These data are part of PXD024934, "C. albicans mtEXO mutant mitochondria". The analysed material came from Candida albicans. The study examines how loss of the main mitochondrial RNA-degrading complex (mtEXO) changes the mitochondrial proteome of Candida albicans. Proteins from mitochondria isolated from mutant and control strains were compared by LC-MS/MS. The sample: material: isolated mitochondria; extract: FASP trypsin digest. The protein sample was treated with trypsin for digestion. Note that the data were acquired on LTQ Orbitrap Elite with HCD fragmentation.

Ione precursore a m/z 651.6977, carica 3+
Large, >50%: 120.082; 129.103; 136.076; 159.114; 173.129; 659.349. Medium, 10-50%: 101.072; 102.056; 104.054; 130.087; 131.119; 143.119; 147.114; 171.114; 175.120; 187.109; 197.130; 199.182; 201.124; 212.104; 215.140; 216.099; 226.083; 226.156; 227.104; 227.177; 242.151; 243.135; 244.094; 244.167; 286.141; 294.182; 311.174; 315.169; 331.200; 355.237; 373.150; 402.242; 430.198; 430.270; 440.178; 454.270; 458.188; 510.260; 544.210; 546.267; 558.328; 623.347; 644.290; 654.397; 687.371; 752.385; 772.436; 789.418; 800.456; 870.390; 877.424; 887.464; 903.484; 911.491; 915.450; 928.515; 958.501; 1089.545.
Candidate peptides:
1. SVTNPNVSLIQIEGVASPK | confident
Precursor mass error: +6.9 ppm
Bond coverage: 8 of 18
Source protein: Large ribosomal subunit protein eL33 (RPL33A, A0A1D8PHH4)
Protein positions: 21-39
Ions assigned:
  159.114 a_2
  129.103 y_1-H2O
  187.109 b_2
  244.167 y_2
  101.072 imm Q
  687.371 y_7
  147.114 y_1
  800.456 y_8
  558.328 y_6
  102.056 imm E
  286.141 internal-EGV
  331.200 y_3
  928.515 y_9
  311.174 internal-PNV
  242.151 y_5-H2O^2
  911.491 y_9-NH3
  130.087 y_1-NH3
  355.237 internal-LIQ
  315.169 internal-VTN
  226.156 y_2-H2O